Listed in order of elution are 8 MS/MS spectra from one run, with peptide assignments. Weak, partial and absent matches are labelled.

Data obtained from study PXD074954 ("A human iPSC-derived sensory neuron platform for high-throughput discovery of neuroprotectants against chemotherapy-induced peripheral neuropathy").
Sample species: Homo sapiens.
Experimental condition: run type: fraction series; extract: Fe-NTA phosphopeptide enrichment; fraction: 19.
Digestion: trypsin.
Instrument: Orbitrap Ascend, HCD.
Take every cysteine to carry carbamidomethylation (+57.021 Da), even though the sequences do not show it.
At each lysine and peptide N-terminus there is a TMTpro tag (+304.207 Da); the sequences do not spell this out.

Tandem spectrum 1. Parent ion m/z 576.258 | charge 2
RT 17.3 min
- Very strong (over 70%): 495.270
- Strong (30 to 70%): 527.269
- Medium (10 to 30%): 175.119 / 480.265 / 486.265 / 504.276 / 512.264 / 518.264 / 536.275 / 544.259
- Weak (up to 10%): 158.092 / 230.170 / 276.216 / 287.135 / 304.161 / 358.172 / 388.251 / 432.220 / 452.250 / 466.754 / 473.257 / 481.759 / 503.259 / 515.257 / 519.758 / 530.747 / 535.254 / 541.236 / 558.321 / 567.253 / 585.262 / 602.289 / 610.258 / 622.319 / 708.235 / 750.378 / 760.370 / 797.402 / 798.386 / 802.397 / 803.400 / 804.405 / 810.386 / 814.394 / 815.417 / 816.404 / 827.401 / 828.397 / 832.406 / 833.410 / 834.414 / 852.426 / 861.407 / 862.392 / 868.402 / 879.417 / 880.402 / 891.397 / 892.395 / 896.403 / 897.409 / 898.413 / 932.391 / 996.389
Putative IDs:
* M[Oxidation]SSSPS[Phospho]R - 0.30
* M[Oxidation]SSS[Phospho]PSR - 0.25
* M[Oxidation]SS[Phospho]SPSR - 0.10
* M[Oxidation]S[Phospho]SSPSR - 0.05
Assignments (first sequence): {"p-H3PO4^2": 527.269, "p-CH4SO^2": 544.259, "y_1": 175.119, "p-H2O^2": 567.253, "b_1": 452.250, "y_6-H3PO4": 602.289, "y_1-NH3": 158.092, "b_6-H3PO4": 879.417, "y_5-H3PO4": 515.257, "b_5": 810.386}

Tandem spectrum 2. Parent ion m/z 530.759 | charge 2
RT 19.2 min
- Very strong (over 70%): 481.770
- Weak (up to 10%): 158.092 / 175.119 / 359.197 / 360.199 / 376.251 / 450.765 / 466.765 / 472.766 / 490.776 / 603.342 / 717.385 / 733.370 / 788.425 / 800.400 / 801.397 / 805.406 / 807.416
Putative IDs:
* ASAS[Phospho]GGAR - 0.45
* AS[Phospho]ASGGAR - 0.40
Assignments (first sequence): {"p-H3PO4^2": 481.770, "y_1": 175.119, "y_4": 360.199, "b_6-H3PO4": 717.385, "b_7-H3PO4": 788.425, "b_4-H3PO4": 603.342, "y_1-NH3": 158.092, "b_1": 376.251}

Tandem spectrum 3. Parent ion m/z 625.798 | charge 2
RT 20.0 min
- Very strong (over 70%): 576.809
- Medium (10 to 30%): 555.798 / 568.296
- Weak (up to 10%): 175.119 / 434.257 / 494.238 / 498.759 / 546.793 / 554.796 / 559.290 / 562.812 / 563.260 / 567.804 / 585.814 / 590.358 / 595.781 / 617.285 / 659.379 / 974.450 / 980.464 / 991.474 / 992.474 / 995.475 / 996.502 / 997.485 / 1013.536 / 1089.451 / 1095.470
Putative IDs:
* ERS[Phospho]TSMR - 0.95
Assignments: {"p-H3PO4^2": 576.809, "y_1": 175.119, "y_5-H3PO4": 563.260, "y_4": 494.238, "p-NH3^2": 617.285, "b_1": 434.257, "b_3-H3PO4": 659.379, "b_2": 590.358}

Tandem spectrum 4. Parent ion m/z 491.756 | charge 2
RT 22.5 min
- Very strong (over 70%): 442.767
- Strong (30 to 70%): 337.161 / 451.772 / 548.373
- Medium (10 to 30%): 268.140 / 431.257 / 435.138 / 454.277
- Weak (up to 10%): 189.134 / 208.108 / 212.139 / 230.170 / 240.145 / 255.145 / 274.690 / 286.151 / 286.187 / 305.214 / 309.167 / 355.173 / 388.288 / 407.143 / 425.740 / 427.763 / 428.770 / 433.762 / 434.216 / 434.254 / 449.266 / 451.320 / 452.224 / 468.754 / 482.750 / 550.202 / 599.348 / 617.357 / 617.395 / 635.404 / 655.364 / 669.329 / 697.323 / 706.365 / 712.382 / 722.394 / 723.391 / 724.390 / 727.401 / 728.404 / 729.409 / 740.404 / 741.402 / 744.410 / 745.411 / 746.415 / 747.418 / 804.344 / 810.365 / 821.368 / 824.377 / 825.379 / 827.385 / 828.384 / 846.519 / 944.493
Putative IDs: no reliable match

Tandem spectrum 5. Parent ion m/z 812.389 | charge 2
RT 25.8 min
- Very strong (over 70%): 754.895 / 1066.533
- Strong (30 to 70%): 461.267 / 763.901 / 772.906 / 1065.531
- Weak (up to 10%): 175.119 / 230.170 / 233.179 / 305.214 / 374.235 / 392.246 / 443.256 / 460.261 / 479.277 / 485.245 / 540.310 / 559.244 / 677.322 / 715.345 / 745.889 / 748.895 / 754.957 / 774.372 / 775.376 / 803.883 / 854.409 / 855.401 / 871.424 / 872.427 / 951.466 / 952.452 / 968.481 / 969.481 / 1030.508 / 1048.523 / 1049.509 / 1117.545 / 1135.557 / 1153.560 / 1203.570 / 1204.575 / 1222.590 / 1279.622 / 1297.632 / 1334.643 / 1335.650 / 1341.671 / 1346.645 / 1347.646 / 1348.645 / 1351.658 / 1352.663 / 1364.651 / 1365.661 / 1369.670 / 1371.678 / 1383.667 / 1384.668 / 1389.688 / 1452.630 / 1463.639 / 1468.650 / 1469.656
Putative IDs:
* SS[Phospho]PPPPPSGSSSR - 0.98
Assignments: {"b_2-H3PO4": 461.267, "y_11": 1065.531, "b_1": 392.246, "y_9": 871.424, "y_10": 968.481, "intact tag": 305.214, "y_1": 175.119, "b_2": 559.244, "y_8": 774.372, "y_7": 677.322}

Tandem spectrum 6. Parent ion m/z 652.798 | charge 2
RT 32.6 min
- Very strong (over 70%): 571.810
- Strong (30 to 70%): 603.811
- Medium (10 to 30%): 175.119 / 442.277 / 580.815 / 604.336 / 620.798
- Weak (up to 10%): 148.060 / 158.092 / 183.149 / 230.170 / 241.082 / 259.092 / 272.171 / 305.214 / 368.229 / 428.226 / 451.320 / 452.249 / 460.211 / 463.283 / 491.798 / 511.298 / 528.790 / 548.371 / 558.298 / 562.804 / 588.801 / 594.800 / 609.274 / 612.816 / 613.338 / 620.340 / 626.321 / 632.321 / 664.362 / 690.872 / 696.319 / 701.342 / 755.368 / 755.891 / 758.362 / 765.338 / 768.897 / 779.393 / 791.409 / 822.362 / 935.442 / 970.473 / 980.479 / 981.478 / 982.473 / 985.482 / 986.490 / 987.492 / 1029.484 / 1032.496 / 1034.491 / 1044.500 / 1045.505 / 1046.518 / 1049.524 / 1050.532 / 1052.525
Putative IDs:
* M[Oxidation]EDS[Phospho]GPLR - 0.95
Assignments: {"p-H3PO4^2": 603.811, "p-CH4SO^2": 620.798, "y_4": 442.277, "y_1": 175.119, "y_5-H3PO4": 511.298, "b_3-CH4SO": 632.321, "y_6-H3PO4": 626.321, "b_3": 696.319, "b_4-H3PO4": 765.338, "intact tag": 305.214, "b_5-H3PO4": 822.362, "b_7-H3PO4": 1032.496, "y_1-NH3": 158.092, "y_5": 609.274, "y_7-H3PO4": 755.368, "y_3-NH3": 368.229, "b_1": 452.249}

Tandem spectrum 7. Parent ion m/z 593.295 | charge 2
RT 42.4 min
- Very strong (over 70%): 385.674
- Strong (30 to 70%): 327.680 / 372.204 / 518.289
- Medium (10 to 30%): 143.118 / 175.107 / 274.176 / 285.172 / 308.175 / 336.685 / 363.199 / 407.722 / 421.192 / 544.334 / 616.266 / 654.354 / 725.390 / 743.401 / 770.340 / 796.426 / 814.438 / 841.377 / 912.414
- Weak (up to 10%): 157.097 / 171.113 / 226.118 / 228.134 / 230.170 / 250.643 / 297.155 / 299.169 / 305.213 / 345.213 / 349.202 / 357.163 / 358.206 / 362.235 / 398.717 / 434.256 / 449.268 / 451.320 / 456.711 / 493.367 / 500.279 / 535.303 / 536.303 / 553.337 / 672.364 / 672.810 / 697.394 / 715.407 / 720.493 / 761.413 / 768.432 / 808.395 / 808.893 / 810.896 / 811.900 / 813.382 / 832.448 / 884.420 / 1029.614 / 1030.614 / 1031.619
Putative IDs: unknown

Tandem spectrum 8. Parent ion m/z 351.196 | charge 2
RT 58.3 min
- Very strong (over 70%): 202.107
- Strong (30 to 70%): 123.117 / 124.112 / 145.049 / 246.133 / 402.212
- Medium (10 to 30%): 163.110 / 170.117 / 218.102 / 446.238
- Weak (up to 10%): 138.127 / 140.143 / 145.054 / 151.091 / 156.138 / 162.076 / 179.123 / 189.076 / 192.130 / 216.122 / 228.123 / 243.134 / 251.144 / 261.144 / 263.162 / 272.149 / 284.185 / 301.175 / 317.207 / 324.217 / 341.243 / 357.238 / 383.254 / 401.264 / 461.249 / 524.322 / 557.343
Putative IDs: no confident match